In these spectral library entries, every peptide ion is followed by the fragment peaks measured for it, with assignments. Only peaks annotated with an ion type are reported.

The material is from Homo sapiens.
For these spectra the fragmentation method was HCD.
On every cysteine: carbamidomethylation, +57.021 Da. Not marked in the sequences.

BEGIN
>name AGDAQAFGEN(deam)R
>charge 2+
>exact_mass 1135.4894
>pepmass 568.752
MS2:
120.0807:92 (imm. F)
129.0659:197 (b2+)
158.0925:53 (y1-NH3+)
159.0764:115 (int DA-CO)
172.1082:78 (int AQ-CO)
175.1190:564 (y1+)
187.0715:96 (int DA)
200.1030:186 (int AQ)
216.0979:51 (a3+)
226.0824:40 (b3-H2O+)
244.0929:951 (b3+)
271.1396:65 (int AQA)
272.1355:172 (y2-H2O+)
273.1194:113 (y2-NH3+)
287.1350:183 (a4+)
290.1461:381 (y2+)
297.1197:56 (b4-H2O+)
312.1427:38 (y5++)
315.1300:334 (b4+)
372.1508:37 (int GDAQ)
402.6848:59 (y7-H2O++)
419.1884:51 (y3+)
425.1798:51 (b5-H2O+)
426.1617:123 (b5-NH3+)
443.1880:70 (b5+)
459.1842:61 (y4-NH3+)
476.2098:565 (y4+)
514.2247:35 (b6+)
606.2533:42 (y5-NH3+)
623.2783:741 (y5+)
694.3155:999 (y6+)
804.3657:71 (y7-H2O+)
805.3477:337 (y7-NH3+)
822.3738:366 (y7+)
893.4128:128 (y8+)
1008.4390:58 (y9+)
1065.4631:47 (y10+)
END
Confidence: high, 99%

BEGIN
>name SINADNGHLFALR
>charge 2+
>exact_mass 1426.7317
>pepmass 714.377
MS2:
110.0725:47 (imm. H)
120.0819:78 (imm. F)
158.0937:68 (y1-NH3+)
173.1297:999 (a2+)
175.1207:386 (y1+)
183.1136:42 (b2-H2O+)
186.0889:180 (int NA)
201.1248:435 (b2+)
228.1369:45 (int IN)
271.1778:51 (y2-NH3+)
288.2050:105 (y2+)
301.1164:75 (int NAD)
315.1695:297 (b3+)
359.2432:312 (y3+)
464.2676:82 (y8++)
506.3107:378 (y4+)
521.7784:59 (y9++)
557.2979:83 (y10++)
605.8140:318 (y11-NH3++)
614.3201:733 (y11++)
619.3958:347 (y5+)
670.8665:58 (y12++)
705.3835:56 (precursor-H2O++)
705.8685:219 (precursor-NH3++)
756.4565:100 (y6+)
809.3627:79 (b8+)
813.4765:354 (y7+)
927.5193:387 (y8+)
1042.5430:519 (y9+)
1113.5967:255 (y10+)
1227.6276:510 (y11+)
END
Confidence: high, 99%

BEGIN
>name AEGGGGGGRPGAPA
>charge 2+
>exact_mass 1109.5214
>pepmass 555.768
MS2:
155.0818:154 (int PG)
169.0975:21 (y2-H2O+)
172.0720:31 (int GGG)
173.0923:620 (a2+)
187.1080:694 (y2+)
201.0872:380 (b2+)
226.1187:62 (int PGA)
229.0934:24 (int GGGG)
258.1085:95 (b3+)
258.1454:32 (y3+)
315.1313:26 (b4+)
412.2191:106 (y5+)
568.3209:18 (y6+)
625.3427:75 (y7+)
682.3644:170 (y8+)
699.3209:36 (b9+)
739.3857:222 (y9+)
796.4072:271 (y10+)
835.3819:64 (b11-H2O+)
853.4317:238 (y11+)
896.4349:180 (a12+)
910.4500:999 (y12+)
924.4286:102 (b12+)
1021.4901:25 (b13+)
END
Confidence: high, 99%

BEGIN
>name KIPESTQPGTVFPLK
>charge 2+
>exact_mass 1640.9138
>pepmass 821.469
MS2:
120.0811:52 (imm. F)
129.1033:744 (y1-H2O+)
130.0870:34 (y1-NH3+)
147.1131:121 (y1+)
183.1504:58 (int IP-CO)
199.1082:123 (int PE-CO)
211.1449:28 (int IP)
224.1763:37 (b2-H2O+)
227.1043:277 (int PE)
230.1136:31 (int TQ)
242.1870:156 (b2+)
245.1304:23 (int FP)
256.1322:32 (int PGT)
314.1370:186 (int PES)
357.2516:386 (y3+)
415.1801:35 (int PEST)
504.3195:168 (y4+)
543.2447:276 (int PESTQ)
691.8671:102 (b13++)
692.3654:129 (y13-NH3++)
700.8790:999 (y13++)
757.4131:64 (y14++)
858.5145:952 (y8+)
969.5447:42 (y9-NH3+)
986.5788:42 (y9+)
1087.6042:55 (y10+)
1174.6545:251 (y11+)
1285.6742:167 (b12+)
1400.7533:570 (y13+)
END
Confidence: high, 99%

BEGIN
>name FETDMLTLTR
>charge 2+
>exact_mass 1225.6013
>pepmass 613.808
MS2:
120.0807:740 (imm. F)
158.0918:12 (y1-NH3+)
175.1186:90 (y1+)
189.0868:16 (int TD-CO)
215.1384:14 (int LT)
217.0809:39 (int TD)
247.0739:15 (int DM)
249.1228:704 (a2+)
259.1074:12 (b2-H2O+)
259.1393:28 (y2-NH3+)
276.1659:78 (y2+)
277.1176:398 (b2+)
328.1136:17 (int ETD-H2O)
330.1106:24 (int TDM-H2O)
346.1241:18 (int ETD)
346.1779:11 (int MLT)
348.1213:35 (int TDM)
360.1553:27 (b3-H2O+)
372.2225:18 (y3-NH3+)
378.1645:35 (b3+)
389.2494:105 (y3+)
461.2043:14 (int TDML)
466.7466:16 (y8-H2O++)
475.1817:23 (b4-H2O+)
490.2973:379 (y4+)
493.1915:38 (b4+)
585.3742:15 (y5-H2O+)
586.3569:11 (y5-NH3+)
603.3810:357 (y5+)
604.7989:31 (precursor-H2O++)
716.4075:12 (y6-H2O+)
734.4207:415 (y6+)
831.4349:12 (y7-H2O+)
849.4469:320 (y7+)
932.4846:47 (y8-H2O+)
950.4955:999 (y8+)
1061.5278:73 (y9-H2O+)
1079.5370:140 (y9+)
END
Confidence: high, 99%

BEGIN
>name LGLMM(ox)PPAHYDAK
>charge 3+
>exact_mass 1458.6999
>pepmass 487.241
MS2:
129.1022:214 (y1-H2O+)
130.0863:99 (y1-NH3+)
136.0758:105 (imm. Y)
143.1180:215 (a2+)
147.1130:197 (y1+)
171.1129:219 (b2+)
200.1390:73 (y2-H2O+)
209.1034:35 (int AH)
217.1371:91 (int LM-CO)
218.1500:464 (y2+)
245.1319:68 (int LM)
266.1502:39 (int PPA)
273.1360:27 (int HY-CO)
279.0835:167 (int MM(ox))
284.1965:58 (b3+)
301.1304:34 (int HY)
302.1532:275 (int GLM)
306.1559:38 (int PAH)
333.1783:72 (y3+)
401.1977:66 (y7++)
403.2083:117 (int PPAH)
416.1560:68 (int HYD)
449.1891:50 (int GLMM(ox))
449.7243:206 (y8++)
491.2428:60 (y9-CH4SO++)
496.2396:106 (y4+)
523.2401:52 (y9++)
566.2725:59 (int PPAHY)
584.2466:91 (int PAHYD)
615.2911:26 (y5-H2O+)
633.2997:139 (y5+)
655.2839:53 (int PAHYDA)
681.2990:314 (int PPAHYD)
704.3377:86 (y6+)
783.3815:34 (y7-H2O+)
801.3893:319 (y7+)
880.4338:103 (y8-H2O+)
898.4423:999 (y8+)
1045.4794:52 (y9+)
END
Confidence: high, 98%